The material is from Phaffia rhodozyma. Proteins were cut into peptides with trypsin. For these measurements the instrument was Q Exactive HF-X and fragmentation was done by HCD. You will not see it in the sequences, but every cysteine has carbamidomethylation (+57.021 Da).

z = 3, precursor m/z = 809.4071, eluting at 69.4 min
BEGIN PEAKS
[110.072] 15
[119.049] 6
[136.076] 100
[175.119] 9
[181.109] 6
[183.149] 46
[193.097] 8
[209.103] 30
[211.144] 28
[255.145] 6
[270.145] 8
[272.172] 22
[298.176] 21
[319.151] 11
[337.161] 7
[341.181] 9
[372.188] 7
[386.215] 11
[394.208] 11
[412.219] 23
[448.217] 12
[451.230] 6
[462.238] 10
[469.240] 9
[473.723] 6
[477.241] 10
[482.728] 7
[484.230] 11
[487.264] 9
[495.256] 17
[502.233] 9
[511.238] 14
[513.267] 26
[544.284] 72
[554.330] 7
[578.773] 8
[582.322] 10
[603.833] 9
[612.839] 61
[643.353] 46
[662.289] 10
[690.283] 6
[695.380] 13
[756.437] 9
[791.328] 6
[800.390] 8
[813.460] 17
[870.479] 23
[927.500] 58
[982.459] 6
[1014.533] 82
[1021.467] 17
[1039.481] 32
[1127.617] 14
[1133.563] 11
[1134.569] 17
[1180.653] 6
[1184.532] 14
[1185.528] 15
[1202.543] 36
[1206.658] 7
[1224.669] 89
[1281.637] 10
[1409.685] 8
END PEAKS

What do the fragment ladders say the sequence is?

The precursor m/z of 809.4071 at charge 3+ translates to a neutral mass of 2425.199 Da.

With water plus a proton (19.018) as the starting point, the y ladder from the C-terminus reads:
y1 175.119: +156.101 = R
y2 272.172: +97.053 = P
y3 386.215: +114.043 = N
y4 487.264: +101.049 = T
y5 544.284: +57.020 = G
y6 643.353: +99.069 = V
y7 756.437: +113.084 = L/I
y8 813.460: +57.023 = G
y9 870.479: +57.019 = G
y10 927.500: +57.021 = G
y11 1014.533: +87.033 = S
y12 1127.617: +113.084 = L/I
y13 1224.669: +97.052 = P
Interval from the last y ion to the full peptide (MH+): 1201.54 = residues left unassigned

b-ion ladder, read starting at the N-terminus, from a single proton (1.007):
b 270.145: +269.138 = residues left unassigned
b 341.181: +71.036 = A
b 412.219: +71.038 = A
b 513.267: +101.048 = T
b 982.459: +469.192 = residues left unassigned
b 1039.481: +57.022 = G
b 1202.543: +163.062 = Y

These singly charged ions give only part of the sequence: (269.138 Da)AAT(469.192 Da)GYPLSGGGLVGTNPR. L = Leu or Ile.

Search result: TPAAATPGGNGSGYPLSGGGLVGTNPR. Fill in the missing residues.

269.138: TPA, 269.138 by calculation
469.192: PGGNGS, 469.192 by calculation
Total: 2425.199 Da calculated, 2425.199 Da from the precursor.

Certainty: 99%
Identified fragments: 136.076 -> imm Y; 1224.669 -> y13; 1014.533 -> y11; 544.284 -> y5; 612.839 -> y13(2+); 927.500 -> y10; 643.353 -> y6; 183.149 -> internal PL-28; 1202.543 -> b14; 1039.481 -> b13; 211.144 -> internal PL; 513.267 -> b6; 870.479 -> y9; 412.219 -> b5; 272.172 -> y2; 298.176 -> internal PLS; 813.460 -> y8; 1021.467 -> b13-18; 495.256 -> b6-18; 1185.528 -> b14-17; 1184.532 -> b14-18; 1127.617 -> y12; 394.208 -> b5-18; 386.215 -> y3; 487.264 -> y4; 341.181 -> b4; 603.833 -> y13-18(2+); 175.119 -> y1; 756.437 -> y7; 469.240 -> internal PLSGGG; 270.145 -> b3; 1206.658 -> y13-18; 372.188 -> internal VGTN; 982.459 -> b12; 255.145 -> y2-17